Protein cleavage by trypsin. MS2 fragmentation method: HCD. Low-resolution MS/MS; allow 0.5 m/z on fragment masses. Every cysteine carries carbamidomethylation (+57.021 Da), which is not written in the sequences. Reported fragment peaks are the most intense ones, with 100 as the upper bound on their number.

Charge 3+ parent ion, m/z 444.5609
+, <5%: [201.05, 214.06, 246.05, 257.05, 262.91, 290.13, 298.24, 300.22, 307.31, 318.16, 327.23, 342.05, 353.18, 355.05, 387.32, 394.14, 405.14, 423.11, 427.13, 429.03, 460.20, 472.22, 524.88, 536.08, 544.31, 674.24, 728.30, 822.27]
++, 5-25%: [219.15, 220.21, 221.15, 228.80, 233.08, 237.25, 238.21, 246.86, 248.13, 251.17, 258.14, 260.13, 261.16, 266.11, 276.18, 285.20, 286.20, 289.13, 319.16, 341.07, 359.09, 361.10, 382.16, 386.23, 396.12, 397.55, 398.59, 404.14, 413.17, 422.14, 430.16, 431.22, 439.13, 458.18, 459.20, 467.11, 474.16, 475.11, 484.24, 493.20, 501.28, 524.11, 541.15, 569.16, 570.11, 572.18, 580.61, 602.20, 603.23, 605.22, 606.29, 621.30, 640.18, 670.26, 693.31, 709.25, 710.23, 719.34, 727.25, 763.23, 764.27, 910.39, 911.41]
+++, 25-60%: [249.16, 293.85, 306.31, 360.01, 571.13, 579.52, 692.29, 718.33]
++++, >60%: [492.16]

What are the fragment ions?
492.16 is y3 +WMR, 605.22 is y4 +L, 692.29 is y5 +S, 763.23 is y6 +A, 382.16 is y6++, 910.39 is y7 +F, 524.11 is y8++ +H, 422.14 is b4, 569.16 is b5 +F, 640.18 is b6 +A, 727.25 is b7 +S, 579.52 is b10++ +LWM, 474.16 is y3-H2O, 404.14 is b4-H2O, 276.18 is b5-H2O++, 709.25 is b7-H2O, 257.05 is a3, 285.20 is b5++ or b3, 493.20 is y3 iso1, 606.29 is y4 iso1, 693.31 is y5 iso1, 728.30 is b7 iso1, 764.27 is y6 iso1, 911.41 is y7 iso1

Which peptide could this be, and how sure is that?
GVQHFASLWMR
Chance of being right: 99%

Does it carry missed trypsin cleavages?
No missed cleavages.

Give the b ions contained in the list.
b4, b5, b6, b7 and b10.

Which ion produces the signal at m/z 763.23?
The ion y6 accounts for m/z 763.23: the last 6 residues (ASLWMR), charge 1+.